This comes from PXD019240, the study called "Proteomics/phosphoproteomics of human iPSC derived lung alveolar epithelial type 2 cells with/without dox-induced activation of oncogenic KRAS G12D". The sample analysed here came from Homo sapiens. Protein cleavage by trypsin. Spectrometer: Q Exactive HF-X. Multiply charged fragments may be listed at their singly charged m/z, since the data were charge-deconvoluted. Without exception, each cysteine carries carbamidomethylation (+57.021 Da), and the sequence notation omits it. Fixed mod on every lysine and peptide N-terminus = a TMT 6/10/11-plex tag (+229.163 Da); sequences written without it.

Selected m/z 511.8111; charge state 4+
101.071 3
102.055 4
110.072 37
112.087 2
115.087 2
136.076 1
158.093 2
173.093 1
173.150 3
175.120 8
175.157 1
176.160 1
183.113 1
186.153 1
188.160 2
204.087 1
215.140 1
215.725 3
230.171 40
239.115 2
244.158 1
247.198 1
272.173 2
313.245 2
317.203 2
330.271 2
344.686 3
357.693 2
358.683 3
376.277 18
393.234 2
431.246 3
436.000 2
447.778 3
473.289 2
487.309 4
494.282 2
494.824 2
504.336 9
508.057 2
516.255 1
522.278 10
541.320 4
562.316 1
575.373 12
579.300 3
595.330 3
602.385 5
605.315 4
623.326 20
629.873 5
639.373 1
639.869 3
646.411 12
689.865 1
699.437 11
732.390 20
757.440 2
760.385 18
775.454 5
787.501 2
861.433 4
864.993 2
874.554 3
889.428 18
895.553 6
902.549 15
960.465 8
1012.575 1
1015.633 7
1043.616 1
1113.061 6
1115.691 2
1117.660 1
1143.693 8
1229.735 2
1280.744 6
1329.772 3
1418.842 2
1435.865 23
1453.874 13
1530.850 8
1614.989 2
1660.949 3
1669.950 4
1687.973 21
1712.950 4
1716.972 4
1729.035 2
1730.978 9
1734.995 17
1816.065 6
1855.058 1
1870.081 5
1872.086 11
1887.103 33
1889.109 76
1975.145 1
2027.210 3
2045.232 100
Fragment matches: tag ion (230.171), y1 (376.277), b4 (902.549), y4-NH3 (699.437), b6 (1143.693), b5 (1015.633), y3-NH3 (602.385), b2 (431.246), imm Q (101.071), a4 (874.554), imm R-NH3 (112.087), a6 (1115.691), b1 (317.203), y5 (787.501), y7-NH3 (1012.575)
Interpretation: SNNKIQNAPSRK
Certainty: 0.90
Modifications: only the fixed ones | Molecular formula: C79[13C]12H157N24[15N]3O25 | Calculated mass: 2043.2158 Da | Protein match: Lysine-specific demethylase 3A (KDM3A, Q9Y4C1) | Measured neutral mass: 2043.215 Da | Order not fixed by the main ion series: N3-K4, A8-R11